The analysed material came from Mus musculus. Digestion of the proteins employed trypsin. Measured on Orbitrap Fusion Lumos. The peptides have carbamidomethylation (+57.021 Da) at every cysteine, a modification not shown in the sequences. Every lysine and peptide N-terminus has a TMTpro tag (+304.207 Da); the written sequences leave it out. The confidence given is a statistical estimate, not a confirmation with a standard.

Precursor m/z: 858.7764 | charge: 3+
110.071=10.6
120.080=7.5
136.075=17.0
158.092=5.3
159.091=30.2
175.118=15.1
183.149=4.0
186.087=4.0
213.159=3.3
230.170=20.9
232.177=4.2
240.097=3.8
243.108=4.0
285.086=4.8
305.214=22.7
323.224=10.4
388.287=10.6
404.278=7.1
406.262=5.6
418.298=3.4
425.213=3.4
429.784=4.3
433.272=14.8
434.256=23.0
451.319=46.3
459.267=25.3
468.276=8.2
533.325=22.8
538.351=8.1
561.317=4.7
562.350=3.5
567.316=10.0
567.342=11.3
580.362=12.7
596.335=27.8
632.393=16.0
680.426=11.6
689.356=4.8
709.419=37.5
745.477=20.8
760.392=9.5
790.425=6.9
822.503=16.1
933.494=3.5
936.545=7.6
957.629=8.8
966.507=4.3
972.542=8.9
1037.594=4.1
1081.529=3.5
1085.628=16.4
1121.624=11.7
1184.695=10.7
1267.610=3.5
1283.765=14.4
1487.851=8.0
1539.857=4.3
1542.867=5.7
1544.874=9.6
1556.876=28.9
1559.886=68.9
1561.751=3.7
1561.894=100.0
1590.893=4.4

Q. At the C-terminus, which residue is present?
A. Lysine, written K.

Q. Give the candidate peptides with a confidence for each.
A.
1. QYLLNQGWWDEEQEK	0.99

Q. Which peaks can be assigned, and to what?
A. 136.075 Imm-Y | 159.091 Imm-W | 305.214 whole tag | 433.272 b(1) | 451.319 y(1) | 562.350 y(2)-18 | 580.362 y(2) | 596.335 b(2) | 709.419 b(3) | 822.503 b(4) | 936.545 b(5) | 966.507 y(5) | 1081.529 y(6) | 1121.624 b(7) | 1267.610 y(7)

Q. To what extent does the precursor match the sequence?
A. The calculated value is m/z 858.7755, and the resulting error is +1.0 ppm.